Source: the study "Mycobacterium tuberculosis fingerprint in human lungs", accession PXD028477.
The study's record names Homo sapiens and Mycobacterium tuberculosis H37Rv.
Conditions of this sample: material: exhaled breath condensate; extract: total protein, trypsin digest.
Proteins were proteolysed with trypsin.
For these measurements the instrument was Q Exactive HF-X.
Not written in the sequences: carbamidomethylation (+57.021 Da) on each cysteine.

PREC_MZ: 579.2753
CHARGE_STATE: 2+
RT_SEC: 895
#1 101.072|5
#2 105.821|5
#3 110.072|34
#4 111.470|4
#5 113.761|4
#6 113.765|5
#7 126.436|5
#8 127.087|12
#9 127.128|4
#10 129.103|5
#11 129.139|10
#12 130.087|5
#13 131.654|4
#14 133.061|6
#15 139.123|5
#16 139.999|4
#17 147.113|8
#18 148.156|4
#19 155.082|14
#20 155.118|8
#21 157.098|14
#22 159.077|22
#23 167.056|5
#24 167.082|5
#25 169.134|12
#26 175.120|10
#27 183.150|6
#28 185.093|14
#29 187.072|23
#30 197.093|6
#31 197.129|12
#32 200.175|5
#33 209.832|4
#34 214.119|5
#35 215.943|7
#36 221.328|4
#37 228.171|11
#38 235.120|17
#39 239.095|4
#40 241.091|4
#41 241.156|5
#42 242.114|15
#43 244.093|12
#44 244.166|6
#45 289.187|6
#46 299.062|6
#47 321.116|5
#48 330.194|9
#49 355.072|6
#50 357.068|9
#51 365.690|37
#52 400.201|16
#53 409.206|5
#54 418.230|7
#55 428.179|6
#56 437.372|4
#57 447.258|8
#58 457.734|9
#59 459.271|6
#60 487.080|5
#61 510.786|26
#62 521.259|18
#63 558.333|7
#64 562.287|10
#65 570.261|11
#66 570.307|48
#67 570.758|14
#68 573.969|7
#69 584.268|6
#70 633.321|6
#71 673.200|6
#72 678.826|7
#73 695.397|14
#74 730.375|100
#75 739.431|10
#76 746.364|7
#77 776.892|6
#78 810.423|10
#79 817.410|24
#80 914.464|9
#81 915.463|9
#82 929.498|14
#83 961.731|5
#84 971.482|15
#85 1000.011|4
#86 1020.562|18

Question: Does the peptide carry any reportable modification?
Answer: Negative.

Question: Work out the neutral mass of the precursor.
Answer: The neutral mass is 1156.536 Da, from (m/z − 1.00728) × 2.

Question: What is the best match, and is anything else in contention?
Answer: DAGPSPADASAAK [confident]

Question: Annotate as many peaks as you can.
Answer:
m/z 129.103: y1-H2O
m/z 130.087: y1-NH3
m/z 147.113: y1
m/z 159.077: a2
m/z 187.072: b2
m/z 242.114: internal-GPS
m/z 244.093: b3
m/z 289.187: y3
m/z 365.690: y8++
m/z 400.201: y9-H2O++
m/z 409.206: y9++
m/z 428.179: b5
m/z 447.258: y5
m/z 457.734: y10++
m/z 562.287: y6
m/z 570.758: p-NH3++
m/z 633.321: y7
m/z 730.375: y8
m/z 817.410: y9
m/z 914.464: y10
m/z 915.463: y10 iso1
m/z 971.482: y11